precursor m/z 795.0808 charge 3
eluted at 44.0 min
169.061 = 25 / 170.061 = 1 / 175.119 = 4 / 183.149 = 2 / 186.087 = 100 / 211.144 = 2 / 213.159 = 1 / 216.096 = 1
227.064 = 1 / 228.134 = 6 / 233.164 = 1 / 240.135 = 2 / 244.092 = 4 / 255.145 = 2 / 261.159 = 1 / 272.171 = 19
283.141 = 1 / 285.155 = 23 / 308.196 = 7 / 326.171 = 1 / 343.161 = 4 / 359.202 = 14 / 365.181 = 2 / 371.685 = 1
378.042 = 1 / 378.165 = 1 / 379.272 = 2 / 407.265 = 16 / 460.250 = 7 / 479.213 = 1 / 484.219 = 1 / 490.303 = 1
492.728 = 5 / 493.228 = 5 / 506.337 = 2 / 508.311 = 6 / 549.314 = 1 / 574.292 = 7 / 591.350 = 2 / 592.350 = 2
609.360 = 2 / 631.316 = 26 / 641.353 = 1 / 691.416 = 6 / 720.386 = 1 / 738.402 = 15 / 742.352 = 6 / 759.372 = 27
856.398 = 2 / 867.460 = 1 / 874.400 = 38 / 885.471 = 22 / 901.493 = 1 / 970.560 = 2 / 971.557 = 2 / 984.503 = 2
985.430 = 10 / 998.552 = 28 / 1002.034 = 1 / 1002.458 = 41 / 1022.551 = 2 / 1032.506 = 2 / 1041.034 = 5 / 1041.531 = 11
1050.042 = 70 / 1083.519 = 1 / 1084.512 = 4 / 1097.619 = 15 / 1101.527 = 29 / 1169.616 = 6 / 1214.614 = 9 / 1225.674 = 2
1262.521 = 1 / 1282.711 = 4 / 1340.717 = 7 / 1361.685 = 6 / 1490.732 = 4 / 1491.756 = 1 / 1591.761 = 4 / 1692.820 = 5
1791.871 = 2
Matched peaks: 175.12 is y1 +R, 272.17 is y2 +P, 359.20 is y3 +S, 460.25 is y4 +T, 574.29 is y5 +N, 631.32 is y6 +G, 759.37 is y7 +Q, 874.40 is y8 +D, 1002.46 is y9 +Q, 1101.53 is y10 +V, 1214.61 is y11 +I, 1361.69 is y12 +F, 1490.73 is y13 +E, 1591.76 is y14 +T, 1692.82 is y15 +T, 1791.87 is y16 +V, 1050.04 is y19++ +PPL, 186.09 is b2 +GQ, 285.16 is b3 +V, 592.35 is b6 +PPL, 691.42 is b7 +V, 1022.55 is b10 +TTE, 1169.62 is b11 +F, 1282.71 is b12 +I, 255.15 is y2-NH3, 742.35 is y7-NH3, 856.40 is y8-H2O, 985.43 is y9-NH3, 492.73 is y9-H2O++, 1083.52 is y10-H2O, 1084.51 is y10-NH3, 1041.03 is y19-H2O++, 1041.53 is y19-NH3++, 169.06 is b2-NH3, 365.18 is b4-NH3, 183.15 is int PL-CO, 211.14 is int PL, 213.16 is int LV, 216.10 is int NT, 228.13 is int QV, 233.16 is int FI-CO, 244.09 is int QD, 261.16 is int FI, 308.20 is int PPL, 343.16 is int VQD, 378.17 is int TEF, 407.27 is int VPPL, 479.21 is int TTEF, 508.31 is int PPLVT, 609.36 is int PPLVTT, 641.35 is int PLVTTE, 493.23 is y9-H2O++ isotope
Ranking:
- GQVPPLVTTEFIVQDQGNTSPR - confident
Modifications: none
Intensity explained: 83%
Backbone bonds with an ion: 18 of 21
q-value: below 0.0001
Protein match: Protein transport protein Sec24C (NEZAVI_LOCUS12574, A0A9P0HLV5)
Organism: Nezara viridula
Neutral mass: 2382.221 Da

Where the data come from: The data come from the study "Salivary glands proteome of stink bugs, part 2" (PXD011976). Taxonomy: Nezara viridula. Conditions of this sample: material: salivary glands; sex and stage: mature female; extract: soluble protein extract, trypsin digest. Proteins were digested with trypsin. The measurements were made on Q Exactive Plus.